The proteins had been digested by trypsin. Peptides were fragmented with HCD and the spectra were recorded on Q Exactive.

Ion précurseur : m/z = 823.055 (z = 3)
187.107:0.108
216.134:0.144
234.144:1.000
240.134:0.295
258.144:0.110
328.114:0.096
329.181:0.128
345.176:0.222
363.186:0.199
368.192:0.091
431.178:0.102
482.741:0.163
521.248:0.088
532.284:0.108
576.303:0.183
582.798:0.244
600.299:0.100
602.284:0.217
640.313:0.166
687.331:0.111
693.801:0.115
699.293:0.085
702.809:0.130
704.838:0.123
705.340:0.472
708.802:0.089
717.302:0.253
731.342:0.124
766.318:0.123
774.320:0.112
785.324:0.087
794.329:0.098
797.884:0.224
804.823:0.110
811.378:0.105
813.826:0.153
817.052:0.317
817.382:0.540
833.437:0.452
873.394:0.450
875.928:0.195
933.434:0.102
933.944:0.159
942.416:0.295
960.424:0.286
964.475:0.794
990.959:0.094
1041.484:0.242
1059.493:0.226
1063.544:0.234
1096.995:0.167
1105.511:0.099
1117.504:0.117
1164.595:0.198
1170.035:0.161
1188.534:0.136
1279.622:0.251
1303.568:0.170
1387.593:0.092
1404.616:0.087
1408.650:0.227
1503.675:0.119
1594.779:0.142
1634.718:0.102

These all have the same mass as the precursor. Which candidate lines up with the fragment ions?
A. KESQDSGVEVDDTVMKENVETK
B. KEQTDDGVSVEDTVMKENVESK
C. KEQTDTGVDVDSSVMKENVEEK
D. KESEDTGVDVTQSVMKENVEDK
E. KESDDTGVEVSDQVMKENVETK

Candidate B.

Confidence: 0.99
Peak annotations: {"y2": 234.14, "y3": 363.19, "y5": 576.30, "y6": 705.34, "y7": 833.44, "y8": 964.48, "y8^2": 482.74, "y9": 1063.54, "y9^2": 532.28, "y10": 1164.60, "y10^2": 582.80, "y11": 1279.62, "y11^2": 640.31, "y12": 1408.65, "y12^2": 704.84, "y14": 1594.78, "y14^2": 797.88, "y16^2": 875.93, "y17^2": 933.43, "y18^2": 990.96, "y19^2": 1041.48, "y20^2": 1105.51, "y21^2": 1170.04, "b2": 258.14, "b5": 602.28, "b6": 717.30, "b7": 774.32, "b8": 873.39, "b9": 960.42, "b10": 1059.49, "b11": 1188.53, "b12": 1303.57, "b13": 1404.62, "b13^2": 702.81, "b14": 1503.68, "b15": 1634.72, "b20^2": 1117.50, "y2-18": 216.13, "y3-18": 345.18, "y6-18": 687.33, "y20-17^2": 1097.00, "b2-18": 240.13, "b3-18": 368.19, "b6-18": 699.29, "b9-18": 942.42, "b10-18^2": 521.25, "b13-17": 1387.59, "b13-18^2": 693.80, "prec-18^3": 817.05, "prec-17^3": 817.38, "int(VS)": 187.11, "int(SVED)": 431.18, "y17^2 isotope": 933.94}